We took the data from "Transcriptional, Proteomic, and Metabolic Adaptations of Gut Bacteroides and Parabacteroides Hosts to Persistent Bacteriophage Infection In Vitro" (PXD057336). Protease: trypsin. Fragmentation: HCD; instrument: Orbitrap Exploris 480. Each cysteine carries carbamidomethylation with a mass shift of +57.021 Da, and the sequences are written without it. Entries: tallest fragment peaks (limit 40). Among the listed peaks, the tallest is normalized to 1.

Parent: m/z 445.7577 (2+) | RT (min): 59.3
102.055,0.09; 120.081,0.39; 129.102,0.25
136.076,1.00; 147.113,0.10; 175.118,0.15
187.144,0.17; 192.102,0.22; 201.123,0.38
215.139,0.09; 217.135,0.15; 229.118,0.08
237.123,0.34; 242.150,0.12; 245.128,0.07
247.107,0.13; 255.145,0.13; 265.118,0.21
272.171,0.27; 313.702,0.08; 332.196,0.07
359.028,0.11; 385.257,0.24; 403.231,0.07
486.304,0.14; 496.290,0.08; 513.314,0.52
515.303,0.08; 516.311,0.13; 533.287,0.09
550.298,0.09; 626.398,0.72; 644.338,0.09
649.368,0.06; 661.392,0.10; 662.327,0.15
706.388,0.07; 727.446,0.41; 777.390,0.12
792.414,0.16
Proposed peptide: YTIQIPR
Probability: 99%
Mods: none
Theoretical neutral mass: 889.5022 Da
Mass error: -1.5 ppm
Bonds covered: 6 of 6
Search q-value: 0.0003
Neutral mass: 889.501 Da
Matched peaks:
m/z 136.076: immonium Y
m/z 175.118: y1
m/z 187.144: TI-CO internal
m/z 215.139: TI internal
m/z 237.123: a2
m/z 242.150: IQ internal
m/z 247.107: b2-H2O
m/z 255.145: y2-NH3
m/z 265.118: b2
m/z 272.171: y2
m/z 313.702: y5^2
m/z 385.257: y3
m/z 496.290: y4-NH3
m/z 513.314: y4
m/z 626.398: y5
m/z 727.446: y6